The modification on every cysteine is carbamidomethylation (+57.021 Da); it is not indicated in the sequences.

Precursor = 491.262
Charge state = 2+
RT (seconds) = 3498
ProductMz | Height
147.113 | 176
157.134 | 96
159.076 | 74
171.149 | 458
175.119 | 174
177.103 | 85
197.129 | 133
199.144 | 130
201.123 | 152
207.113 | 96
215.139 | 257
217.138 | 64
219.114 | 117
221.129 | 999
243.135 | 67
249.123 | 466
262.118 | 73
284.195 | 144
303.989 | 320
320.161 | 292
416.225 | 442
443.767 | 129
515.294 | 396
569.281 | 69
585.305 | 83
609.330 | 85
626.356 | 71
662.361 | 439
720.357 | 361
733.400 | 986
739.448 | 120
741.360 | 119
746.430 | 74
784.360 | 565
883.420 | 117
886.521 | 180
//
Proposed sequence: TFAFVGPSR (high)
Mods: none; Formula: C46H68N12O12; Monoisotopic mass: 980.5080 Da; Cleavages seen: 5 of 8; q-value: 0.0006; Source protein: NADH dehydrogenase [ubiquinone] 1 alpha subcomplex subunit 9, mitochondrial (NDUFA9, P34943); Location: 262-270; Precursor neutral mass: 980.509 Da; Residues the ladder does not order: T1-F2, G6-S8
Explained peaks: 175.119 y1; 219.114 internal FA; 221.129 a2; 249.123 b2; 320.161 b3; 416.225 y4; 515.294 y5; 662.361 y6; 733.400 y7

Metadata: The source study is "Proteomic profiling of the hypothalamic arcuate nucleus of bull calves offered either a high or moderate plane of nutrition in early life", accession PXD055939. The specimen is from Bos taurus. Cleavage enzyme: trypsin. Fragment spectra were generated by HCD and measured on Q Exactive HF.